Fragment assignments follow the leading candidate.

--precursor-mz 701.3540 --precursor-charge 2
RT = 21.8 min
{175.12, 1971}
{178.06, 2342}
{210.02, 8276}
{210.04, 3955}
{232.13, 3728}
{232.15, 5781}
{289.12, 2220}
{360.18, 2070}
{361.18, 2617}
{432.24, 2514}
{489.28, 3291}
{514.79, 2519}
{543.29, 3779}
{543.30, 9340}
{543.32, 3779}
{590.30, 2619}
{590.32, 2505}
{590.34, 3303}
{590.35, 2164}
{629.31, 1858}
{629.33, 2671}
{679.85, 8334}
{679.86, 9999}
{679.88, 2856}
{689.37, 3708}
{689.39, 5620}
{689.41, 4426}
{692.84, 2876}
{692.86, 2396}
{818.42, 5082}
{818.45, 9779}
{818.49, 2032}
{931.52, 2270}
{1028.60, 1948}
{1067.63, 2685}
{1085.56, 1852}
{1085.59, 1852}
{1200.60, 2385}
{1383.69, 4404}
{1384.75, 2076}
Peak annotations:
mz,ion
175.12,y1
289.12,a3
361.18,y3
489.28,y4
514.79,y9++
543.30,y10++
590.32,y5
629.33,y12++
689.39,y6
692.84,p-NH3++
818.45,y7
931.52,y8
1085.59,y10
Putative peptide: (carb)-TGDGPLEVTKEGR
Assignment confidence: 0.80
Alternative assignments: none

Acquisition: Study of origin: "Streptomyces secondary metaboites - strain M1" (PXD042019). The sample was sourced from Streptomyces globisporus. A Streptomyces globisporus isolate (strain M1) from the rhizosphere of a traditional medicinal plant was characterised as a source of antimicrobial secondary metabolites. Its intracellular proteome from mycelium of a three-day broth culture was profiled by a single label-free shotgun proteomics run. Sample details: strain: M1 (rhizosphere isolate); material: mycelium (intracellular proteins); time: 3 days; extract: tryptic/Lys-C peptides of TCA-precipitated protein. Proteins were subjected to digestion with trypsin. These spectra were measured on TripleTOF 5600.